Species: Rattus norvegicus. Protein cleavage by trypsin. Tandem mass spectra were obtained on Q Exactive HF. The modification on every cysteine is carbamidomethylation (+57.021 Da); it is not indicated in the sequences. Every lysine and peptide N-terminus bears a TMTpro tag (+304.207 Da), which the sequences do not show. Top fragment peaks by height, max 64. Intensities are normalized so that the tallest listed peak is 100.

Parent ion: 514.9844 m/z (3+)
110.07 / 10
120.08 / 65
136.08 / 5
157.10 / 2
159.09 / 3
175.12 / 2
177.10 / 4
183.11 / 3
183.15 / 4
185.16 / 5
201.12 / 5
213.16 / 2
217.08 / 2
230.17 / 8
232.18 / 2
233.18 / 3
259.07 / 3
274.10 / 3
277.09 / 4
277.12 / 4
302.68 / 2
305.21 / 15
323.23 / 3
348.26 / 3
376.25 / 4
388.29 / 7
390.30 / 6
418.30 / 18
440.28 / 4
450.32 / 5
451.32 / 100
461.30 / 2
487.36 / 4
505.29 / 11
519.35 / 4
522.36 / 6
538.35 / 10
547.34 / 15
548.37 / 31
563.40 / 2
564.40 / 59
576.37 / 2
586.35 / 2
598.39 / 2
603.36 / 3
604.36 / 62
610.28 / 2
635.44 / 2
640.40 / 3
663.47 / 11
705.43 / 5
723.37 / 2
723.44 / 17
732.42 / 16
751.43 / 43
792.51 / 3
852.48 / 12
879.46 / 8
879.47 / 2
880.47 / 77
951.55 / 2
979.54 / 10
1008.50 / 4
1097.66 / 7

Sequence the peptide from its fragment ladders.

The precursor sits at m/z 514.9844 with charge 3+, so the neutral mass is 1541.931 Da.

From a start of water plus a proton (19.018), the y ions read from the C-terminal end:
y1 451.32: +432.30 = K(+304.21)
y2 564.40: +113.08 = L/I
y3 663.47: +99.07 = V
y4 792.51: +129.04 = E
How far from the last y ion to MH+? 750.43 = an unresolved gap

b ladder, read from the N-terminal end, beginning with a proton (1.007):
b1 418.30: +417.29 = L/I with the terminal +304.21
b2 547.34: +129.04 = E
b3 604.36: +57.02 = G
b4 751.43: +147.07 = F
b5 880.47: +129.04 = E
b6 979.54: +99.07 = V
(MH+ - H2O) less the final b ion: 545.39 = a gap (could be K(+304.21) + L/I, in either order)

The matching peptide is IEGFEVLK; 1541.931 Da is its calculated mass. The ladders do not distinguish L from I.

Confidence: 0.99
Fragment ions: 120.08 imm. F | 185.16 VL-CO internal | 213.16 VL internal | 277.12 FE internal | 305.21 whole tag | 390.30 a1+ | 418.30 b1+ | 451.32 y1+ | 519.35 a2+ | 547.34 b2+ | 564.40 y2+ | 576.37 a3+ | 586.35 b3-H2O+ | 604.36 b3+ | 663.47 y3+ | 723.44 a4+ | 751.43 b4+ | 792.51 y4+ | 852.48 a5+ | 880.47 b5+ | 951.55 a6+ | 979.54 b6+